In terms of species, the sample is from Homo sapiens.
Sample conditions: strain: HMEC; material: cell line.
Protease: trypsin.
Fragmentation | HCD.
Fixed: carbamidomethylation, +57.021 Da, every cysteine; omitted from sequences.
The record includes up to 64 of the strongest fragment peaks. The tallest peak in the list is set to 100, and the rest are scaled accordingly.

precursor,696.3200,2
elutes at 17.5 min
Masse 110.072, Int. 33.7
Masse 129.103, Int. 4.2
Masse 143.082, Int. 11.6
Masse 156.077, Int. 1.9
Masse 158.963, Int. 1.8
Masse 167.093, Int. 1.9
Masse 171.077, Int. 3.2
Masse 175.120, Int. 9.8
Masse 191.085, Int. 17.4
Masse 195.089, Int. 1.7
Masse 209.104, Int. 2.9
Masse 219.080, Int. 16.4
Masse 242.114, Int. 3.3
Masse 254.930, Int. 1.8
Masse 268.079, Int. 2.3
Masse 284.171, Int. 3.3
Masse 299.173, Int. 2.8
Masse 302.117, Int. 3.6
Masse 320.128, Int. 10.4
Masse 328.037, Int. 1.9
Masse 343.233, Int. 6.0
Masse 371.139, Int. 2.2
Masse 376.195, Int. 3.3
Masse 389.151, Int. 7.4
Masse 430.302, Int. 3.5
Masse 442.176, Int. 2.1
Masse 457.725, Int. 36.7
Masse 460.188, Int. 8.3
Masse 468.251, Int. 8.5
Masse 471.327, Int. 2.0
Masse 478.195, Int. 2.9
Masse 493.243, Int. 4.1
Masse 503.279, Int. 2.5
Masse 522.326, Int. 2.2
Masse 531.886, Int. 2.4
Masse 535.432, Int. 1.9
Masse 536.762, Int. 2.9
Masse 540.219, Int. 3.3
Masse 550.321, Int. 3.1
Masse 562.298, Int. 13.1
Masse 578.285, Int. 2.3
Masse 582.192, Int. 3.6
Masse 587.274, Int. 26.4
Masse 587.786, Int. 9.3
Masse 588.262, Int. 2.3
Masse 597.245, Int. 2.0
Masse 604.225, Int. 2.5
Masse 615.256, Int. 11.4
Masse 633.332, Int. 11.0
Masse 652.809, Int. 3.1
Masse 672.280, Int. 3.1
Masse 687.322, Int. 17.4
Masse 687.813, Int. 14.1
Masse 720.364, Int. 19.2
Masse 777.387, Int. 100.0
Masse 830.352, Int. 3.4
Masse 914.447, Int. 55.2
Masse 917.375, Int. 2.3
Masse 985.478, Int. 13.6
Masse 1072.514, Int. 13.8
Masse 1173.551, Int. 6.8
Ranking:
  SMTSAHGSASVNSR, firm
Calculated mass: 1390.6259 Da; Backbone bonds with an ion: 12 of 13; From protein: Centrosomal protein of 170 kDa (CEP170, Q5SW79); Location: 1216-1229; Protein's organism: Homo sapiens; Observed mass: 1390.625 Da; Order not fixed by the main ion series: N12-S13
Labelled peaks: 110.07 = imm. H | 167.09 = int(HG-CO) | 175.12 = y1 | 191.09 = a2 | 195.09 = int(HG) | 209.10 = int(AH) | 219.08 = b2 | 302.12 = b3-H2O | 320.13 = b3 | 376.20 = y3 | 389.15 = b4-H2O | 457.73 = y9²⁺ | 460.19 = b5-H2O | 478.20 = b5 | 493.24 = y10²⁺ | 536.76 = y11²⁺ | 562.30 = y5 | 578.29 = y12-H2O²⁺ | 597.25 = b6-H2O | 615.26 = b6 | 633.33 = y6 | 652.81 = y13²⁺ | 672.28 = b7 | 687.32 = prec-H2O²⁺ | 687.81 = prec-NH3²⁺ | 720.36 = y7 | 777.39 = y8 | 830.35 = b9 | 914.45 = y9 | 917.38 = b10 | 985.48 = y10 | 1072.51 = y11 | 1173.55 = y12